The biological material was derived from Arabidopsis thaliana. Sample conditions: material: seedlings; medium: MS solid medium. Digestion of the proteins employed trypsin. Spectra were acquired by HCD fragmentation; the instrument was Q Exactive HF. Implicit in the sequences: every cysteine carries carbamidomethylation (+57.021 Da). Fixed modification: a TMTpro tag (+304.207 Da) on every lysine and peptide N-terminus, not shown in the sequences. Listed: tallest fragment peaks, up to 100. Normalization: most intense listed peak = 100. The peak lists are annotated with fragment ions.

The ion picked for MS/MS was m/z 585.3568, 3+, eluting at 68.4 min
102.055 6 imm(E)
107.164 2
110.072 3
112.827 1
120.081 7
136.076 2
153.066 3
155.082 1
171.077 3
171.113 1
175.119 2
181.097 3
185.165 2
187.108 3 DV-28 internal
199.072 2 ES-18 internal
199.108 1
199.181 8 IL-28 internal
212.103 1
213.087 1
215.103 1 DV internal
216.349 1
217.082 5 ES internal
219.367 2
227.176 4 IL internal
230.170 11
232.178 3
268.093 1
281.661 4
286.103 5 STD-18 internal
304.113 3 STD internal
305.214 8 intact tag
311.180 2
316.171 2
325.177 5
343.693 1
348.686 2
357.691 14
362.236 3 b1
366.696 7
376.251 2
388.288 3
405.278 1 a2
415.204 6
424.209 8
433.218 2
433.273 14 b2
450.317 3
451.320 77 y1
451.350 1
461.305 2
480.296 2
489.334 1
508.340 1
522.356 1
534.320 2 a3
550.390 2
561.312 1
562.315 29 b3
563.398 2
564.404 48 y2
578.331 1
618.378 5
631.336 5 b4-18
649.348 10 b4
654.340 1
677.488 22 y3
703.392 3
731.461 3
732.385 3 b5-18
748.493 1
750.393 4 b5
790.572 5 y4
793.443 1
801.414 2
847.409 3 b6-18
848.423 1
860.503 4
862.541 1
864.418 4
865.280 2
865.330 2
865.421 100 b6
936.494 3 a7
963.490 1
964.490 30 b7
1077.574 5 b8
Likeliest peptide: GAESTDVILLK, probability 99%
Elemental formula: C66[13C]14H138N14[15N]4O24; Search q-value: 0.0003